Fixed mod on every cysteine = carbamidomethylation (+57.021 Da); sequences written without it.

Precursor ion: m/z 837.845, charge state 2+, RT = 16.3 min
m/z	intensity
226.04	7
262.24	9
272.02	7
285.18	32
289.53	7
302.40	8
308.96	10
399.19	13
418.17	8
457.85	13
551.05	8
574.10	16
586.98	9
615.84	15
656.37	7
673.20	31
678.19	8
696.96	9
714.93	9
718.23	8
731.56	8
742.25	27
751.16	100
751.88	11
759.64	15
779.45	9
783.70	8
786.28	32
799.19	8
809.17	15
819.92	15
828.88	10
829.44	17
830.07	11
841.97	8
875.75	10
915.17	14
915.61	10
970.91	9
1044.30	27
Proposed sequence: GVQCEGEEINCHDK
ID confidence: 99%
Close rivals: none found
Intensity explained: 44% | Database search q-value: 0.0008 | Organism: Mus musculus | Precursor neutral mass: 1673.675 Da | Order taken from the database: N10-C11, D13-K14
Assigned peaks:
226.04	7	?
262.24	9	y2
272.02	7	?
285.18	32	b3
289.53	7	?
302.40	8	?
308.96	10	?
399.19	13	y3
418.17	8	?
457.85	13	?
551.05	8	?
574.10	16	b5
586.98	9	?
615.84	15	y10(2+)
656.37	7	y5-NH3
673.20	31	y5
678.19	8	?
696.96	9	?
714.93	9	?
718.23	8	?
731.56	8	?
742.25	27	b7-H2O
751.16	100	?
751.88	11	?
759.64	15	y12(2+)
779.45	9	?
783.70	8	?
786.28	32	y6
799.19	8	?
809.17	15	y13(2+)
819.92	15	?
828.88	10	precursor-H2O(2+)
829.44	17	?
830.07	11	?
841.97	8	?
875.75	10	?
915.17	14	y7
915.61	10	?
970.91	9	?
1044.30	27	y8

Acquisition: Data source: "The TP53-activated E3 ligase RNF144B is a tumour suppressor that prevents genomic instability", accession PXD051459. The sample was obtained from Mus musculus. Conditions of this sample: material: oncogene-expressing (E1A, HRas G12V) mouse embryonic fibroblasts; genotype: Rnf144b knockdown (shRNA); medium: DMEM with 10% FBS. enzyme=trypsin. The measurements used Orbitrap Eclipse as the mass spectrometer and HCD for fragmentation. Fragment masses are of low resolution, good to about 0.5 m/z.